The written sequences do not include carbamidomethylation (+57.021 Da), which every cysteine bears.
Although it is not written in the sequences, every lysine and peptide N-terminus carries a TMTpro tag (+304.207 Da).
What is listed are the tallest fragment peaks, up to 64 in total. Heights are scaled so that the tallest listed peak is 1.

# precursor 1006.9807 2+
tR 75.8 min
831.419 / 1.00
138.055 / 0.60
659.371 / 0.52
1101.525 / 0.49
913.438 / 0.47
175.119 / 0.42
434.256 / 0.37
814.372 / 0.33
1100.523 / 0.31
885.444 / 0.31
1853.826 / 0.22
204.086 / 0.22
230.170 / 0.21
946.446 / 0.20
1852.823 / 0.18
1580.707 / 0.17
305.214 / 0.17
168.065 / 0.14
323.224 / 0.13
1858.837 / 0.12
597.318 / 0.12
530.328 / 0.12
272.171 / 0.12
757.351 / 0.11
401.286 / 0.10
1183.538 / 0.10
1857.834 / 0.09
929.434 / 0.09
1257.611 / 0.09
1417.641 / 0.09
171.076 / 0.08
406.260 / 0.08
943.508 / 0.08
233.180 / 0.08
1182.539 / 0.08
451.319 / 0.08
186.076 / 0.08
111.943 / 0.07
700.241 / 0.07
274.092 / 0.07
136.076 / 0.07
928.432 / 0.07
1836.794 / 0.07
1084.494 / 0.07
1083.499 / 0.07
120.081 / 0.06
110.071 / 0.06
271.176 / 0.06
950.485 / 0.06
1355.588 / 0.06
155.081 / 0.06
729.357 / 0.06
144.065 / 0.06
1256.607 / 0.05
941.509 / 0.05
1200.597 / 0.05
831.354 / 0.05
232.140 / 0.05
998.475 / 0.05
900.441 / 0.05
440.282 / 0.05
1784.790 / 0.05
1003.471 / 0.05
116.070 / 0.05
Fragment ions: y(1) (175.119), y(3) (401.286), y(4) (530.328), y(5) (659.371), y(7) (831.419), y(8) (946.446), y(9) (1003.471), y(10) (1100.523), y(12) (1256.607), b(1) (434.256), b(2) (597.318), b(3) (757.351), b(4) (814.372), b(5) (913.438), b(8) (1182.539), y(2)-NH3 (271.176), y(8)-H2O (928.432), y(10)-NH3 (1083.499), a(1) (406.260), a(3) (729.357), a(5) (885.444), internal PG (155.081), Y immonium (136.076), cleaved tag (305.214), y(10)-NH3 isotope (1084.494), b(8) isotope (1183.538)
Candidates, best first:
1. EYCGVPGDGDEELLR [very strong]
PTMs: only the fixed ones; Formula: C79[13C]7H134N20[15N]2O31S; Error: -0.7 ppm; Explained intensity: 55%; Protein match: Protein AMBP (AMBP, P02760); Protein positions: 335-349; Organism: Homo sapiens; Measured neutral mass: 2011.947 Da; Order taken from the database: G9-D10

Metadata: The analysed material came from Homo sapiens. Proteins were cut into peptides with trypsin. The instrument in this experiment was Orbitrap Exploris 480; ions were fragmented by HCD.